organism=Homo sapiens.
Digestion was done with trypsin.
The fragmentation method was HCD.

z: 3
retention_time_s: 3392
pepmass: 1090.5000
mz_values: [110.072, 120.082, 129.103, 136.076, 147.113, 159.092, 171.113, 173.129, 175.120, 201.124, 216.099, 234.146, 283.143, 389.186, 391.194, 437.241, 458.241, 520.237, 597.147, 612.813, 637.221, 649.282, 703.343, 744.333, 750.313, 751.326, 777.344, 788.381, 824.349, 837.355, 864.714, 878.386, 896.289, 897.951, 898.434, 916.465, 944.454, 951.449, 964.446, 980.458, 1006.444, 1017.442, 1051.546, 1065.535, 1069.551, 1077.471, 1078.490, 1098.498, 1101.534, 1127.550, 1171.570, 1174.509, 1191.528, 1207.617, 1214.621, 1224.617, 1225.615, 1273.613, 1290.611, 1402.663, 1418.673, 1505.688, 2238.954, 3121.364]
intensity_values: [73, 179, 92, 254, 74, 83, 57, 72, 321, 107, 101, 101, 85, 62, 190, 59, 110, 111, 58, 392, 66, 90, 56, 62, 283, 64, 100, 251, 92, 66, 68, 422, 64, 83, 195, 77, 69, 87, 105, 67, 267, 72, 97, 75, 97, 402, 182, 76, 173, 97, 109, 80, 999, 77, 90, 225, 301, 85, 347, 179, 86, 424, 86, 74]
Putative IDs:
  GMGEDFLSWNDLQATVSQVNAQTQEETDR | 99%
Modifications: none; Molecular formula: C136H209N39O53S; Theoretical neutral mass: 3268.4579 Da; Explained intensity: 51%; Cleavages seen: 15 of 28; Source protein: Ras GTPase-activating-like protein IQGAP3 (IQGAP3, Q86VI3); Neutral mass: 3268.478 Da
Marked peaks: 175.12 -> y1 +R, 391.19 -> y3 +TD, 520.24 -> y4 +E, 649.28 -> y5 +E, 777.34 -> y6 +Q, 878.39 -> y7 +T, 1006.44 -> y8 +Q, 1077.47 -> y9 +A, 1191.53 -> y10 +N, 1290.61 -> y11 +V, 1418.67 -> y12 +Q, 1505.69 -> y13 +S, 637.22 -> b6, 750.31 -> b7 +L, 837.36 -> b8 +S, 1174.51 -> y10-NH3, 744.33 -> y13-H2O 2+, 944.45 -> y17-NH3 2+, 173.13 -> LS-CO internal, 201.12 -> LS internal, 216.10 -> SQ internal, 120.08 -> immonium F, 159.09 -> immonium W